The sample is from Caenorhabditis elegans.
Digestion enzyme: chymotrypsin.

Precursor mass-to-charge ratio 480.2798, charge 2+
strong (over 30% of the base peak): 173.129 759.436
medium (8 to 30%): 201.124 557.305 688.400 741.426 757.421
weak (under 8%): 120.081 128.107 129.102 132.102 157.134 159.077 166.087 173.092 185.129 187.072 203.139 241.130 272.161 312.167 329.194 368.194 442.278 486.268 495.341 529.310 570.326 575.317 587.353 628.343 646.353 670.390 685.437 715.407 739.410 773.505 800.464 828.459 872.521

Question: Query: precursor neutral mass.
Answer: It is 958.545 Da, since (m/z − 1.00728) × 2 gives that value.

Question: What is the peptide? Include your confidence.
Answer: SLATRIDAL (99%)

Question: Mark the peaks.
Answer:
132.102 → y1+
203.139 → y2+
587.353 → y5+
688.400 → y6+
759.436 → y7+
872.521 → y8+
201.124 → b2+
272.161 → b3+
529.310 → b5+
757.421 → b7+
828.459 → b8+
185.129 → y2-H2O+
570.326 → y5-NH3+
670.390 → y6-H2O+
741.426 → y7-H2O+
739.410 → b7-H2O+
173.129 → a2+
800.464 → a8+
159.077 → int(DA-CO)
173.092 → int(AT)
187.072 → int(DA)
329.194 → int(ATR)
442.278 → int(LATR)
486.268 → int(TRID)